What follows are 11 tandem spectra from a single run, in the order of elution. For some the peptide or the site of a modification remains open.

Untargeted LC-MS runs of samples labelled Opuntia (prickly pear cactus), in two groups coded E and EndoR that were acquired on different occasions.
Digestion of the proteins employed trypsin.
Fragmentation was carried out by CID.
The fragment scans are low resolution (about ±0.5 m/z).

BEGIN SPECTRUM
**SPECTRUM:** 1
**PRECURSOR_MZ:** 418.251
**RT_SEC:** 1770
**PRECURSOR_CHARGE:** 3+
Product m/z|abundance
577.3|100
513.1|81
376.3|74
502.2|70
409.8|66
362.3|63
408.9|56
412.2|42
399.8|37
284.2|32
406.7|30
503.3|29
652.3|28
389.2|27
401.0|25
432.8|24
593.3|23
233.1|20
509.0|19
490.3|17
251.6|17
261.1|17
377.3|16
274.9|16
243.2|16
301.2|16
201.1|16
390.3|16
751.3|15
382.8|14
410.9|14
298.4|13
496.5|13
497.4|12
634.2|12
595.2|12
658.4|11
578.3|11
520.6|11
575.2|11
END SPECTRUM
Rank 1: VERPLGVLQNK [99%]
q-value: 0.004
Observed mass: 1251.731 Da
Annotated peaks: 201.1: a(2), 261.1: y(2), 298.4: b(5) 2+, 301.2: y(5) 2+, 376.3: b(7) 2+, 389.2: y(3), 412.2: parent-H2O 3+, 432.8: b(8) 2+, 502.2: y(4), 503.3: y(4) isotope, 513.1: y(9) 2+, 577.3: y(10) 2+, 595.2: b(5), 652.3: b(6), 658.4: y(6), 751.3: b(7)

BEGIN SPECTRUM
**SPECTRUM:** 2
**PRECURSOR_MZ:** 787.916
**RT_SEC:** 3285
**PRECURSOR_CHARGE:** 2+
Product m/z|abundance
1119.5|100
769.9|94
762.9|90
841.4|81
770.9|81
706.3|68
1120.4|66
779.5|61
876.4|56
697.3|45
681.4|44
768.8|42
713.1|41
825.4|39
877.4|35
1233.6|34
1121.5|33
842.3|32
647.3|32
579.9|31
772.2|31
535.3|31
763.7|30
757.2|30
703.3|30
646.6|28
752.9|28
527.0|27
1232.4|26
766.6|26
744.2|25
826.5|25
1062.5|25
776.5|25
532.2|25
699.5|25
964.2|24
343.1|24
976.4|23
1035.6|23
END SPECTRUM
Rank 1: VN(+0.98)QIGSVTESIEAVK [55%]; or VNQ(+0.98)IGSVTESIEAVK [20%]; or something unlisted [25%]
Observed mass: 1573.817 Da
Annotated peaks (best match): 343.1: b(3), 532.2: y(10) 2+, 646.6: y(6), 699.5: b(7), 876.4: y(8), 877.4: y(8) isotope, 1062.5: y(10), 1119.5: y(11), 1120.4: y(11) isotope, 1232.4: y(12)

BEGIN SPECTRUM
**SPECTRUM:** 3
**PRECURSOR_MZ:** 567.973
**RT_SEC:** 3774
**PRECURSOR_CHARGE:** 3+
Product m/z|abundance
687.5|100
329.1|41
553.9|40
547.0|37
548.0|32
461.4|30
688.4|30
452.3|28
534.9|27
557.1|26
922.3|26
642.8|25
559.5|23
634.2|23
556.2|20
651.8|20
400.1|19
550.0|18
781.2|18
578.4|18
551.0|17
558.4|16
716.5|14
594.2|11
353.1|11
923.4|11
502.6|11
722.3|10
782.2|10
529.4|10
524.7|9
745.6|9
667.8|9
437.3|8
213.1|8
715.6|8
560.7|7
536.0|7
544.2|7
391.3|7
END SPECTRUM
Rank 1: N(+0.98)GRPVPVTVFSFAGPR [80%]; or something unlisted [20%]
Observed mass: 1700.897 Da
Annotated peaks: 329.1: y(3) or b(3), 391.3: y(7) 2+, 400.1: y(4), 452.3: b(9)-H2O 2+, 461.4: b(9) 2+, 534.9: b(10) 2+, 578.4: b(11) 2+, 594.2: a(6), 634.2: y(6), 642.8: b(12)-H2O 2+, 651.8: b(12) 2+, 687.5: y(13) 2+ or b(13) 2+, 715.6: b(14) 2+, 781.2: y(7), 782.2: y(7) isotope

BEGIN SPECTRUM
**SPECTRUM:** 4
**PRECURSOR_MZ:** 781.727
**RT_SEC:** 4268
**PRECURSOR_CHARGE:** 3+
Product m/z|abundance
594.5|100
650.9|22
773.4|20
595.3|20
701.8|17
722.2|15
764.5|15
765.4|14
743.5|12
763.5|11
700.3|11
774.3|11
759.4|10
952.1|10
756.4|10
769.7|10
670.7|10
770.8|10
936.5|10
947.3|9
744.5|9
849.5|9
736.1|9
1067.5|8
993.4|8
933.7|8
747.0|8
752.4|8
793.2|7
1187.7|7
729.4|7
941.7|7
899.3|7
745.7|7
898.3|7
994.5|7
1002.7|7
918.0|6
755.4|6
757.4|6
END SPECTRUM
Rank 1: LENQDAIDAAIVGM(+15.99)LADPKDAR with an M+1 precursor [20%]; or GFSDTDIPKLSTSC(+57.02)PKLFSSR [5%]; or something unlisted [75%]
Observed mass: 2342.159 Da (M+1 peak)
Annotated peaks (best match): 594.5: y(11) 2+, 722.2: y(14) 2+, 729.4: b(14) 2+, 755.4: y(7)-NH3, 756.4: a(7), 899.3: b(8), 993.4: y(19) 2+

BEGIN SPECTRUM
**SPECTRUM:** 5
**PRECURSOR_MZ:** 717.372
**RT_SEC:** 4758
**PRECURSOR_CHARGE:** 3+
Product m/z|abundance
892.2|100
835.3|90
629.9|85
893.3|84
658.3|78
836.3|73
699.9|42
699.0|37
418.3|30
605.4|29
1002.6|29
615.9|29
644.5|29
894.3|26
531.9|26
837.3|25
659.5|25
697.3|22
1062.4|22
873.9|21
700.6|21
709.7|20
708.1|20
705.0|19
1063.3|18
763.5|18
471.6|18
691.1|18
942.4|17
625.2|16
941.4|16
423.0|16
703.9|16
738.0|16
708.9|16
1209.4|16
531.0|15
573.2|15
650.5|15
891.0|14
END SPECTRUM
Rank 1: LGKN(+0.98)GVEEIFGLGPLSDFEK [85%]; or something unlisted [15%]
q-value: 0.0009
Observed mass: 2149.094 Da
Annotated peaks: 418.3: y(7) 2+, 423.0: y(3), 531.9: y(10) 2+, 573.2: b(11) 2+, 605.4: y(11) 2+, 625.2: y(5), 629.9: b(12) 2+, 658.3: b(13) 2+, 699.0: b(7), 738.0: y(6), 763.5: b(15) 2+, 835.3: y(7), 892.2: y(8), 941.4: b(9), 1002.6: b(19) 2+, 1062.4: y(10), 1063.3: y(10) isotope, 1209.4: y(11)

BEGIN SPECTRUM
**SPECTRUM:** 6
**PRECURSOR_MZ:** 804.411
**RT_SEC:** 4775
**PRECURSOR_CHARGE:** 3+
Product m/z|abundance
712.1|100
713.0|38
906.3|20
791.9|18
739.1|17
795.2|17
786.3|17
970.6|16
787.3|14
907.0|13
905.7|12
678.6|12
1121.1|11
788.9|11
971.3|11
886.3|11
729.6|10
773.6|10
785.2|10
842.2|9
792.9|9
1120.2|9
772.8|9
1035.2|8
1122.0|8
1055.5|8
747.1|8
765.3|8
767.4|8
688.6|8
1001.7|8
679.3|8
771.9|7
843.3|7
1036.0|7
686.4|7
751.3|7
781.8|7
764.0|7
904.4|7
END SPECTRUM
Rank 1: unidentified
Observed mass: 2410.211 Da

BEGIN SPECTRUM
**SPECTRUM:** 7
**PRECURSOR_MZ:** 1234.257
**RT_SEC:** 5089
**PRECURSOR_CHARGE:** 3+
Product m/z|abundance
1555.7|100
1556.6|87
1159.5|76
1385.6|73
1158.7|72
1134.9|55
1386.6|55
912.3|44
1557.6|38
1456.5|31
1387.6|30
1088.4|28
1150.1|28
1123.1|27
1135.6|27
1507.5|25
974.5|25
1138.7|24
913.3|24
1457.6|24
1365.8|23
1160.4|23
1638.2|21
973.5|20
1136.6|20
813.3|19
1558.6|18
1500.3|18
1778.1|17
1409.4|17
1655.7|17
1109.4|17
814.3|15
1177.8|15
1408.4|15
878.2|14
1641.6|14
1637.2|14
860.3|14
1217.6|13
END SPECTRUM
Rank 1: VMTILDVLSN(+0.98)HSVDEEYLGQAPEASWEEEPAIK [50%]; or VMTILDVLSNHSVDEEYLGQ(+0.98)APEASWEEEPAIK [15%]; or something unlisted [35%]
Observed mass: 3699.749 Da
Annotated peaks (best match): 878.2: y(16) 2+, 974.5: b(17) 2+, 1088.4: y(9), 1123.1: b(20) 2+, 1158.7: b(21) 2+, 1159.5: y(10), 1160.4: y(10) isotope, 1385.6: y(12), 1386.6: y(12) isotope, 1408.4: y(25) 2+, 1456.5: y(13), 1457.6: y(13) isotope, 1637.2: b(29) 2+, 1641.6: y(15), 1778.1: b(32) 2+

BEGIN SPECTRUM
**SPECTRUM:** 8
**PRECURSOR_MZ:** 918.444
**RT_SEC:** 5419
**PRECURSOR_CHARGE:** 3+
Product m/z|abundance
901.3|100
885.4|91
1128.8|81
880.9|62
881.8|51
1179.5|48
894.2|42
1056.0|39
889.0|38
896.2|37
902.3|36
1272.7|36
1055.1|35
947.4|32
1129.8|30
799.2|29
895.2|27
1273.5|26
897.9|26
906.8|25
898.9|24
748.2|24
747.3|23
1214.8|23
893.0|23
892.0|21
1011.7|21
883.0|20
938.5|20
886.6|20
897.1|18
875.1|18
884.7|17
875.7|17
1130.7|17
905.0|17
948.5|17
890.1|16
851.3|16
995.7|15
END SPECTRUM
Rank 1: LPDATFSYFDAADELQTVTVADLTK with a sodium ion in place of a proton (+21.982 Da); the site is not settled [40%]; or something unlisted [60%]
Observed mass: 2752.310 Da
Annotated peaks: 747.3: y(7), 799.2: y(15) 2+, 947.4: y(9), 948.5: y(9) isotope, 1011.7: y(18) 2+, 1055.1: y(19) 2+, 1128.8: y(20) 2+, 1179.5: y(21) 2+, 1214.8: y(22) 2+

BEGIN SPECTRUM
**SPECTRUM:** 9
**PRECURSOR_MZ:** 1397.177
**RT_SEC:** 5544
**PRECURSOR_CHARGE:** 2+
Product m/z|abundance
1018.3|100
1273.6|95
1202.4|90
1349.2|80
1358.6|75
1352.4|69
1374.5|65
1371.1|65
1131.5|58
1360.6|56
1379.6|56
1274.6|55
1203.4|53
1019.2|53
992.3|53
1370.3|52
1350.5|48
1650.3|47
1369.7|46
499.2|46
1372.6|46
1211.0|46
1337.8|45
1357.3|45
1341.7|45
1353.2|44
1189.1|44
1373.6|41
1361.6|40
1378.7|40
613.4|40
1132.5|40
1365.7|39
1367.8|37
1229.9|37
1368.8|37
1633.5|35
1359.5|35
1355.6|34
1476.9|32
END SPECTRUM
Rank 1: TDSIPVDAETMDMLAALGM(+15.99)SDLPGVVK with an M+1 precursor [60%]; or something unlisted [40%]
Observed mass: 2792.339 Da (M+1 peak)
Annotated peaks: 499.2: y(5), 613.4: b(6), 1018.3: y(10), 1019.2: y(10) isotope, 1131.5: y(11), 1132.5: y(11) isotope, 1273.6: y(13), 1274.6: y(13) isotope

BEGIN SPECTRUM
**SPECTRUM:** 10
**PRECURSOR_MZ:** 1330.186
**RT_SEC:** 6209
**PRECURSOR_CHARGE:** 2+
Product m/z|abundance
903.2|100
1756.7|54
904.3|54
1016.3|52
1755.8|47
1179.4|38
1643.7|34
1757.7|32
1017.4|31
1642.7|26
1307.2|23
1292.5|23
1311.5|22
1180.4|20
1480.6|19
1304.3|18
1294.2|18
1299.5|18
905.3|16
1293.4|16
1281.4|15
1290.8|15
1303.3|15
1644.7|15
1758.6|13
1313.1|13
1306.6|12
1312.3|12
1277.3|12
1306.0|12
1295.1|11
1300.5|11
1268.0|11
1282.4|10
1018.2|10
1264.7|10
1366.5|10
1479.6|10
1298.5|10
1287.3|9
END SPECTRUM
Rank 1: VAPNSPVIFDVNLLYIPGLETEEE with an M+1 precursor [45%]; or VAPNSPVIFDVDLLYIPGLETEEE [15%]; or something unlisted [40%]
Observed mass: 2658.357 Da (M+1 peak)
Annotated peaks (best match): 903.2: y(8), 904.3: y(8) isotope, 1016.3: y(9), 1017.4: y(9) isotope, 1179.4: y(10), 1180.4: y(10) isotope, 1292.5: y(11), 1293.4: y(11) isotope, 1366.5: b(13), 1479.6: b(14), 1642.7: b(15), 1755.8: b(16), 1756.7: b(16) isotope

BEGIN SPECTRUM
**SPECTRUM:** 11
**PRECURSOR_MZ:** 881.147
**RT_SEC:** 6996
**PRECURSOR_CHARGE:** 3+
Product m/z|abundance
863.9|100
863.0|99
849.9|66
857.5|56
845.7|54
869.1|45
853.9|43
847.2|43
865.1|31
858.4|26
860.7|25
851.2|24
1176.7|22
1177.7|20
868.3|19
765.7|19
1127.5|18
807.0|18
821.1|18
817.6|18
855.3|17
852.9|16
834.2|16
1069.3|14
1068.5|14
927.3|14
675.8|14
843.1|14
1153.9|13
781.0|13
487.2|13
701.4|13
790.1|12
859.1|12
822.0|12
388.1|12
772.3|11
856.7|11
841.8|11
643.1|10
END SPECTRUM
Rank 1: NGYPVLIIAEDIEQEALATLVVNR with an M+1 precursor [60%]; or something unlisted [40%]
Observed mass: 2640.419 Da (M+1 peak)
Annotated peaks: 388.1: y(3), 487.2: y(4), 701.4: y(6), 772.3: y(7), 834.2: b(15)-H2O 2+, 843.1: b(15) 2+, 1068.5: y(10)-NH3 or b(20)-H2O 2+, 1127.5: b(21) 2+, 1153.9: y(21) 2+, 1176.7: b(22) 2+